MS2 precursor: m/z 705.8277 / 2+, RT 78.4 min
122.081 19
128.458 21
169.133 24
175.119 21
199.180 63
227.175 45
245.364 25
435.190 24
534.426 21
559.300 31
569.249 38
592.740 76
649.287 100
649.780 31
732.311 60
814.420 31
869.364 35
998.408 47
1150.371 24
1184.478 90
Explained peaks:
175.119,y1
199.180,a2
227.175,b2
435.190,y6²⁺
569.249,y4
592.740,y9²⁺
649.287,y10²⁺
732.311,y5
869.364,y6
998.408,y7
1184.478,y9
Interpretation: ILGEEHYYC[+57.0215]AR, firm
Molecular formula: C62H91N17O19S; Precursor mass error: +0.8 ppm; Intensity explained: 72%; Bond coverage: 7 of 10; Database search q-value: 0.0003; Neutral mass: 1409.641 Da; Order taken from the database: G3-E4, Y8-A10

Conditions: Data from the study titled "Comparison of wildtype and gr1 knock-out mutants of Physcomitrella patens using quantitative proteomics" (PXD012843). The sample was obtained from Physcomitrium patens. 15N metabolic labelling of protonema, mill homogenisation, SDS extraction, FASP tryptic digestion; nanoLC C18 50 cm gradient on Q Exactive Plus, positive mode, top-12 HCD data-dependent acquisition. Sample details: material: protonema; treatment: high light; time: 1 h; mixed genotypes: wild type background (plastid roGFP2 sensor line) and gr1 knockout. The peptides result from digestion with trypsin. Frag. method: HCD.